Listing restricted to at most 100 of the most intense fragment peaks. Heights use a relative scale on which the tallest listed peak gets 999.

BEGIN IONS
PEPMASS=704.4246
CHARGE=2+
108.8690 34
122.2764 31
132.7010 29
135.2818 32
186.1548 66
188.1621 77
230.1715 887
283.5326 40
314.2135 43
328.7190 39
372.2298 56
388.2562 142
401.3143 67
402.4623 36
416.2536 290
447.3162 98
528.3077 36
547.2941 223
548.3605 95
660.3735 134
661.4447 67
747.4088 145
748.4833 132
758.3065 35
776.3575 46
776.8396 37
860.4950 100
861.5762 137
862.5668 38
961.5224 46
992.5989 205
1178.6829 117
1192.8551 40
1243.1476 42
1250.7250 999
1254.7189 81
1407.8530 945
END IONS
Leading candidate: [TMT6plex]-WMIK[Lactyl]TAK[TMT6plex] - 0.75
Measured neutral mass: 1406.835 Da
Labelled peaks:
230.1715	cleaved tag
388.2562	a1
416.2536	b1
447.3162	y2
547.2941	b2
548.3605	y3
660.3735	b3
748.4833	y4
860.4950	b4
861.5762	y5
961.5224	b5
992.5989	y6
1407.8530	precursor

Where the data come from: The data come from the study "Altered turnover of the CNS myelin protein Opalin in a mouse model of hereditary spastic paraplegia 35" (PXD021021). The sample comes from Mus musculus. The sample: material: brain myelin; mixed conditions: wild type and FA2H knockout at 6, 13 and 17 months. Protease for the digest: trypsin. The instrument was LTQ Orbitrap Velos. Multiply charged fragments may be listed at their singly charged m/z, since the data were charge-deconvoluted.